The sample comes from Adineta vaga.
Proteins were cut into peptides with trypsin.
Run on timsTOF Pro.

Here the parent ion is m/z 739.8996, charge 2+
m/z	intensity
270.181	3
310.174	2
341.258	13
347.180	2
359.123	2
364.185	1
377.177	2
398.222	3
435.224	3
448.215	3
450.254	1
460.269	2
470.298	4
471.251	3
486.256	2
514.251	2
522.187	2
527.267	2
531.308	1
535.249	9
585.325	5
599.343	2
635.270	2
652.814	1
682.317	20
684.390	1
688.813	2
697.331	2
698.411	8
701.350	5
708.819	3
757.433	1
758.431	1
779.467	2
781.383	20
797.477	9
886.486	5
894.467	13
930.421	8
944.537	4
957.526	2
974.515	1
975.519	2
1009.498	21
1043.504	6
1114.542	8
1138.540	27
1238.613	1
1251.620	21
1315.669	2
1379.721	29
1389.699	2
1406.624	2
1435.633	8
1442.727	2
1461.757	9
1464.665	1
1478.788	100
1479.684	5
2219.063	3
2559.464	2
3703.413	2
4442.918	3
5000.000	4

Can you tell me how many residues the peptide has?
The peptide is 13 residues long.

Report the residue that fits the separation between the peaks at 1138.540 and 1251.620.
The residue mass of leucine or isoleucine (L/I) is 113.084, which matches the gap of 113.080.

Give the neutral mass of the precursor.
Computed: 1477.785 Da. Method: (m/z − 1.00728) × 2.

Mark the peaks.
377.177,y3 +SDR
448.215,y4 +A
535.249,y5 +S
682.317,y6 +F
781.383,y7 +V
894.467,y8 +L
1009.498,y9 +D
1138.540,y10 +E
1251.620,y11 +I
1379.721,y12 +K
341.258,b3 +VKI
470.298,b4 +E
585.325,b5 +D
698.411,b6 +L
797.477,b7 +V
944.537,b8 +F
779.467,b7-H2O
1478.788,precursor
486.256,internal KIED

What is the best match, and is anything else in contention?
VKIEDLVFSASDR - near certain, 99%